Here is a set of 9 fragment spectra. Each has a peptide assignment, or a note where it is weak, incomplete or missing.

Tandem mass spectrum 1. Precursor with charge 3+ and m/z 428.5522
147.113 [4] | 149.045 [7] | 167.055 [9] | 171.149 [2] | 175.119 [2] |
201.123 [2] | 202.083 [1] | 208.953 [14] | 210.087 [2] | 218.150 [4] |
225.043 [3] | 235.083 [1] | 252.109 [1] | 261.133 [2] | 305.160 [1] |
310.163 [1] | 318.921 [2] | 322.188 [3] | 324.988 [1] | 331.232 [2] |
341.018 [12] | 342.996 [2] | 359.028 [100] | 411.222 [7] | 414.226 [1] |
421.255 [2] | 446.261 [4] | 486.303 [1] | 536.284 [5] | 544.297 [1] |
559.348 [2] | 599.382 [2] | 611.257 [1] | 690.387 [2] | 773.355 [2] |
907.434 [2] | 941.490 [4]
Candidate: NDINHMIDIAK
ID confidence: very likely, 90%
Alternative assignments: none found
Formula: C54H90N16O18S; Share of listed intensity explained: 12%; Observed mass: 1282.635 Da
Peak assignments:
147.113 y1
201.123 y2-17
202.083 a2
218.150 y2
331.232 y3
414.226 y7^2
446.261 y4
559.348 y5
690.387 y6
941.490 y8

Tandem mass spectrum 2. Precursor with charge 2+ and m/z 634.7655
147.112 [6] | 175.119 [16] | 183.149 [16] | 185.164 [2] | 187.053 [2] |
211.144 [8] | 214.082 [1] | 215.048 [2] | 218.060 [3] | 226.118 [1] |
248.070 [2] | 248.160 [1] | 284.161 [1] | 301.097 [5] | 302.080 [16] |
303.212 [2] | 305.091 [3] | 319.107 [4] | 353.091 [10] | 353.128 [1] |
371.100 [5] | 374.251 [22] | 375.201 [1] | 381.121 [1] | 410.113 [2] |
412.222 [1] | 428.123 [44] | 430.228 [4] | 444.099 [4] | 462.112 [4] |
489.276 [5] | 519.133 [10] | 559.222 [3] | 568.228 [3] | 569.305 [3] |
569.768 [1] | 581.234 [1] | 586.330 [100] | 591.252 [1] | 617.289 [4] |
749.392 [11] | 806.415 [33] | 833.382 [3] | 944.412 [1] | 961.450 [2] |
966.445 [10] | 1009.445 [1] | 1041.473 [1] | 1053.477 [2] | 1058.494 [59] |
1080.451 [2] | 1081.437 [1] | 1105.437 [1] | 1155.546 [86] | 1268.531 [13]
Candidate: MEEEM(+15.99)NDAKR
ID confidence: toss-up, 55%
Alternative assignments: M(+15.99)EEEMNDAKR (long shot, 35%)
The peaks do not settle the modification site.
Observed mass: 1267.516 Da
Peak assignments (best match):
175.119 y1
303.212 y2
374.251 y3
489.276 y4
1268.531 precursor

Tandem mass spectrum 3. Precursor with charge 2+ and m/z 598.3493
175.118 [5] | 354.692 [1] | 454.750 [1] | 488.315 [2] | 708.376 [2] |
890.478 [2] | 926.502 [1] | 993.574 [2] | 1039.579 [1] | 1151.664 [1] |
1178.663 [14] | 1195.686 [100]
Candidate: RLTAHELSLR
ID confidence: very likely, 90%
Alternative assignments: none found
Formula: C51H90N18O15; Share of listed intensity explained: 87%; Observed mass: 1194.684 Da
Peak assignments:
175.118 y1
354.692 b6^2
454.750 b8^2
488.315 y4
708.376 b6
890.478 b8-18
926.502 y8
1039.579 y9
1195.686 precursor

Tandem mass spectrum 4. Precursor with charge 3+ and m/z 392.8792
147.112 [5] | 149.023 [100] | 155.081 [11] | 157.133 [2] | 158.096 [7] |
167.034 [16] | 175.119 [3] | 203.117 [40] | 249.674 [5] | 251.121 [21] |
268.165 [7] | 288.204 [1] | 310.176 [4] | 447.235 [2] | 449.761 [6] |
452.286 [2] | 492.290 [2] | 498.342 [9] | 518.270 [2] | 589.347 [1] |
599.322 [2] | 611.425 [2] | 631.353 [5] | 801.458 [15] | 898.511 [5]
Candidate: FMPGLLAHYK
ID confidence: near certain, 99%
Alternative assignments: none found
Formula: C57H85N13O12S; Share of listed intensity explained: 28%; Observed mass: 1175.616 Da
Peak assignments:
147.112 y1
251.121 a2
268.165 internal-PGL
310.176 y2
447.235 y3
449.761 y8^2
452.286 internal-PGLLA
518.270 y4
589.347 internal-PGLLAH
631.353 y5
801.458 y7
898.511 y8

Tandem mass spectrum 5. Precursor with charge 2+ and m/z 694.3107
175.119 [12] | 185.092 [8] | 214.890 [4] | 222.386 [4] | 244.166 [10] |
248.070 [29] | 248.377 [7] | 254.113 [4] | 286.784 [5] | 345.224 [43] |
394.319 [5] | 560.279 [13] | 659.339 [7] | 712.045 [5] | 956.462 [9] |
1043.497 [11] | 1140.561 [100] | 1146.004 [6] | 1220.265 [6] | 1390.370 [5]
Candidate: SC(+57.02)PSSSYETTLR
ID confidence: very likely, 90%
Alternative assignments: none found
Formula: C56H90N16O23S; Share of listed intensity explained: 57%; Observed mass: 1386.607 Da
Peak assignments:
175.119 y1
185.092 internal-PS
248.070 b2
956.462 y8
1043.497 y9
1140.561 y10

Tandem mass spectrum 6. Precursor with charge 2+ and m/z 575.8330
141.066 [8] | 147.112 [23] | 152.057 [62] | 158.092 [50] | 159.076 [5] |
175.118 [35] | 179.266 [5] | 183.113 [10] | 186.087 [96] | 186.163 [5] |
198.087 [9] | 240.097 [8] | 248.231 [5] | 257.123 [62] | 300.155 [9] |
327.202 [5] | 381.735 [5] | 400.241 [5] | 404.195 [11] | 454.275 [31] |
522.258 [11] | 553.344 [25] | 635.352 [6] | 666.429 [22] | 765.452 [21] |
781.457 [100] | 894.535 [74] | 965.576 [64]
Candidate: NAAIDLVGHLK
ID confidence: near certain, 99%
Alternative assignments: none found
Formula: C51H87N15O15; Share of listed intensity explained: 73%; Observed mass: 1149.651 Da
Peak assignments:
147.112 y1
158.092 a2
186.087 b2
240.097 b3-17
257.123 b3
300.155 internal-AID
454.275 y4
553.344 y5
666.429 y6
781.457 y7
894.535 y8
965.576 y9

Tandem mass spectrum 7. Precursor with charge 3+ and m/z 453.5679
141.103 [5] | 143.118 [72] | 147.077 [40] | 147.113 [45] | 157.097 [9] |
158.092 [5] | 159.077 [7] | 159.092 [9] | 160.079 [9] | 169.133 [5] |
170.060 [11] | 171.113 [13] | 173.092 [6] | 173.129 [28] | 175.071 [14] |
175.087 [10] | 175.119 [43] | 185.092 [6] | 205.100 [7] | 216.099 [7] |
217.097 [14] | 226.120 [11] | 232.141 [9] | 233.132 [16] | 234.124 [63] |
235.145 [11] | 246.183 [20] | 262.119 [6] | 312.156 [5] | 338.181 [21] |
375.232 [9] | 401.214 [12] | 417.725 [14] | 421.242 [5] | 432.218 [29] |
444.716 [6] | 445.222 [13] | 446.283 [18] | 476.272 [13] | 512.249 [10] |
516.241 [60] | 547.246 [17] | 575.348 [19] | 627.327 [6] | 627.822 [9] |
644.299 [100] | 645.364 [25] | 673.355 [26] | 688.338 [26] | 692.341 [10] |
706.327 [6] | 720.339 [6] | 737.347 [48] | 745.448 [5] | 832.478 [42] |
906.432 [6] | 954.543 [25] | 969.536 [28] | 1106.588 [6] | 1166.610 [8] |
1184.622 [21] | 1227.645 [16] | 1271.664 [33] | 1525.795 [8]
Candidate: SSNTHSAVESLVK
ID confidence: near certain, 99%
Alternative assignments: none found
Formula: C56H95N17O22; Share of listed intensity explained: 25%; Observed mass: 1357.682 Da
Peak assignments:
147.077 a2
147.113 y1
175.071 b2
246.183 y2
476.272 y9-18^2
575.348 y5
627.327 y12-18^2
627.822 y12-17^2
745.448 y7
832.478 y8
969.536 y9
1166.610 y11-18
1184.622 y11
1271.664 y12

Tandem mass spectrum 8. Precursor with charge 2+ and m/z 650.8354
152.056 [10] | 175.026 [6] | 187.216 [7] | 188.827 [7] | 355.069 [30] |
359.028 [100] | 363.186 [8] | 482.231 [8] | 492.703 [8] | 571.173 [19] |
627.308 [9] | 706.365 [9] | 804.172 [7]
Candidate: (-17.03)-QLEQLTELSEK
ID confidence: very likely, 90%
Alternative assignments: none found
Formula: C56H93N13O22; Share of listed intensity explained: 11%; Observed mass: 1299.656 Da
Peak assignments:
363.186 y3
482.231 b4
706.365 y6

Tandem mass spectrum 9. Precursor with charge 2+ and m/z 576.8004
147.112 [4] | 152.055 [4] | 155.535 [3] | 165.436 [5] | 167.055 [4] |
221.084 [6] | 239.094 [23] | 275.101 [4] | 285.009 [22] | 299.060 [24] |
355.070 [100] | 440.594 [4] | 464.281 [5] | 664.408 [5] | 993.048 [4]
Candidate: (-17.03)-QYDVSLAFVK
ID confidence: very likely, 90%
Alternative assignments: none found
Formula: C55H81N11O16; Share of listed intensity explained: 8%; Observed mass: 1151.586 Da
Peak assignments:
147.112 y1
275.101 b2
464.281 y4
664.408 y6

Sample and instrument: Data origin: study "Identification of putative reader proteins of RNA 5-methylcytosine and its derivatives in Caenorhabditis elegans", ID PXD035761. The sample derives from Caenorhabditis elegans. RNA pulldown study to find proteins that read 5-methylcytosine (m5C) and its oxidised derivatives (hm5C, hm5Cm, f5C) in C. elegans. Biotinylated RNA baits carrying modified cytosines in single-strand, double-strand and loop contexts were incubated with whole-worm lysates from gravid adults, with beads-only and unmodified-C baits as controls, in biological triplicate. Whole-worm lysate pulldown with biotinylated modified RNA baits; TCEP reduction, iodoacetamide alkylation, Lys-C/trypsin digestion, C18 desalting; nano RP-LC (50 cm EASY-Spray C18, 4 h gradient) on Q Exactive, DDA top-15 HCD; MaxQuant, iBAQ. Protein cleavage by trypsin. Analysis was carried out on Q Exactive. These are deconvoluted peaks, so an ion of higher charge, the precursor included, can appear at its 1+ m/z.